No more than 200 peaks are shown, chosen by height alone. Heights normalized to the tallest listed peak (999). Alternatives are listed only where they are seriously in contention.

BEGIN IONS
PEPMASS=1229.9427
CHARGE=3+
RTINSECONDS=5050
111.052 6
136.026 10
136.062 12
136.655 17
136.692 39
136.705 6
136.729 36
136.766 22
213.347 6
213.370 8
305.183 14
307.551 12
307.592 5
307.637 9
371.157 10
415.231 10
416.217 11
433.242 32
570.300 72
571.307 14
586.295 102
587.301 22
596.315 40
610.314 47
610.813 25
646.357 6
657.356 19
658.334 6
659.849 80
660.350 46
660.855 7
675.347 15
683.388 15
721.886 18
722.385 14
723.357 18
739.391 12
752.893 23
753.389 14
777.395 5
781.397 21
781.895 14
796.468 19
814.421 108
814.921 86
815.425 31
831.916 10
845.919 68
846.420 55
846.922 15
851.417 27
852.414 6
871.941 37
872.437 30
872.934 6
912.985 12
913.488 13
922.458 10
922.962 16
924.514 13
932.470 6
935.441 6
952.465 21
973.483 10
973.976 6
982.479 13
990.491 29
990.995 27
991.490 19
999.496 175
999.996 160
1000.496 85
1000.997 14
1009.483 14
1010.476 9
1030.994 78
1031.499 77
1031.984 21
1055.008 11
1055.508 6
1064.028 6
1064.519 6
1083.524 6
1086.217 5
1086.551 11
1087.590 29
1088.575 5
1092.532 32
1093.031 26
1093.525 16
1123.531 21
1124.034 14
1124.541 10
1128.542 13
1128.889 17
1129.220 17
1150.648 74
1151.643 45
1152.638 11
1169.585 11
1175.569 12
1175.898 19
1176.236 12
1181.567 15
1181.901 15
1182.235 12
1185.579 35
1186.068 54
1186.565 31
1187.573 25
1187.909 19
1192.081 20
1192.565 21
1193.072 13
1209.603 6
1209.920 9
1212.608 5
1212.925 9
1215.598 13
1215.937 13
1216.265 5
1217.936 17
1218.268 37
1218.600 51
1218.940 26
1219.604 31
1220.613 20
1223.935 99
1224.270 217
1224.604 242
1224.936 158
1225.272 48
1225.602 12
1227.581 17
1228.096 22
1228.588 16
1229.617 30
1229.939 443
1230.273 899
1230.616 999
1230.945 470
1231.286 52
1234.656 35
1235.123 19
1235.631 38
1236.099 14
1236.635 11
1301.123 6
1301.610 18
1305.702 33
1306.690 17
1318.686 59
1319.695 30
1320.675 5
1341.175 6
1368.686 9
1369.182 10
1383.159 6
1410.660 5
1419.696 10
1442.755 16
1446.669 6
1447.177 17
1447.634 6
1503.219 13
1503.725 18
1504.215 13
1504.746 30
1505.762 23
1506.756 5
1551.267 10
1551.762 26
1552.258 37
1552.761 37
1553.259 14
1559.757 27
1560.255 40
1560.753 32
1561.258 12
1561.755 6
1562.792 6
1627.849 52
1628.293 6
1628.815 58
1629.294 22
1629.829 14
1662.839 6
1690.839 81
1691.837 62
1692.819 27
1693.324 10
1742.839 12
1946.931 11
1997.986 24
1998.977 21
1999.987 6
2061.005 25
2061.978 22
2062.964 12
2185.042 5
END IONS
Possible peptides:
1. SGARVDHQTGPIVWGEPGTN[+0.9840]GQHAFYQLIHQGTK (prob. 99%)
Modified residues: deamidation on N20
Formula: C163H243N49O50
Calculated mass: 3686.7978 Da
Share of listed intensity explained: 81%
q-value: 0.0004
Source protein: Glucose-6-phosphate isomerase (Gpi, P06745)
Protein positions: 367-400
Order not fixed by the main ion series: S1-D6, P11-I12, P17-G18, G21-Q22, G32-K34
Labelled peaks:
y3: 305.18
int(PGTN[+0.9840]): 371.16
y4-H2O: 415.23
y4-NH3: 416.22
y4: 433.24
y5: 570.30
y5 13C: 571.31
b6: 586.30
b6 13C: 587.30
b12 2+: 610.31
b12 2+ 13C: 610.81
b13 2+: 659.85
b13 2+ 13C: 660.35
b13 2+ 13C2: 660.86
y6: 683.39
y12 2+: 721.89
y12 2+ 13C: 722.39
b7: 723.36
b14 2+: 752.89
b14 2+ 13C: 753.39
y13-NH3 2+: 777.40
b15 2+: 781.40
b15 2+ 13C: 781.90
y7: 796.47
y14 2+: 814.42
y14 2+ 13C: 814.92
y14 2+ 13C2: 815.43
b16 2+: 845.92
b16 2+ 13C: 846.42
b16 2+ 13C2: 846.92
b8: 851.42
b8 13C: 852.41
y15 2+: 871.94
y15 2+ 13C: 872.44
y15 2+ 13C2: 872.93
y16 2+: 922.46
b18 2+: 922.96
y8: 924.51
b9-NH3: 935.44
b9: 952.47
b19 2+: 973.48
b19 2+ 13C: 973.98
y18-H2O 2+: 990.49
y18-H2O 2+ 13C: 991.00
y18-H2O 2+ 13C2: 991.49
y18 2+: 999.50
y18 2+ 13C: 1000.00
y18 2+ 13C2: 1000.50
y18 2+ 13C3: 1001.00
b10: 1009.48
b20 2+: 1030.99
b20 2+ 13C: 1031.50
y19-H2O 2+: 1055.01
y19-H2O 2+ 13C: 1055.51
y19 2+: 1064.03
y20-H2O 2+: 1083.52
y9: 1087.59
y20 2+: 1092.53
y20 2+ 13C: 1093.03
y20 2+ 13C2: 1093.53
b22 2+: 1123.53
b22 2+ 13C: 1124.03
b22 2+ 13C2: 1124.54
y21 2+: 1185.58
b23 2+: 1192.08
prec-H2O 3+: 1223.94
prec-H2O 3+ 13C: 1224.27
prec-H2O 3+ 13C2: 1224.60
prec-H2O 3+ 13C3: 1224.94
b24 2+: 1227.58
prec 3+: 1229.94
prec 3+ 13C: 1230.27
prec 3+ 13C2: 1230.62
prec 3+ 13C3: 1230.95
y10: 1234.66
y22 2+: 1235.12
y22 2+ 13C: 1235.63
b25 2+: 1301.12
y11: 1305.70
b13: 1318.69
b13 13C: 1319.70
y25 2+: 1368.69
y25 2+ 13C: 1369.18
y12: 1442.76
b27 2+: 1446.67
b27 2+ 13C: 1447.18
b28 2+: 1503.22
b28 2+ 13C: 1503.73
b28 2+ 13C2: 1504.22
b14: 1504.75
b14 13C: 1505.76
b14 13C2: 1506.76
b29-NH3 2+: 1551.27
y28 2+: 1551.76
y28 2+ 13C: 1552.26
y28 2+ 13C2: 1552.76
y28 2+ 13C3: 1553.26
b29 2+: 1559.76
b29 2+ 13C: 1560.26
b29 2+ 13C2: 1560.75
b29 2+ 13C3: 1561.26
y14: 1627.85
b30 2+: 1628.29
a16: 1662.84
b16: 1690.84
b16 13C: 1691.84
y15: 1742.84
y18: 1997.99
y18 13C: 1998.98
y18 13C2: 1999.99
b20: 2061.01

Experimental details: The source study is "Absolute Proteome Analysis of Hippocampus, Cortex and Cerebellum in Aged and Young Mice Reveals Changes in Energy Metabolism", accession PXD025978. The sample under study is from Mus musculus. Cleavage enzyme: trypsin. MS/MS on Q Exactive HF, fragmentation by HCD.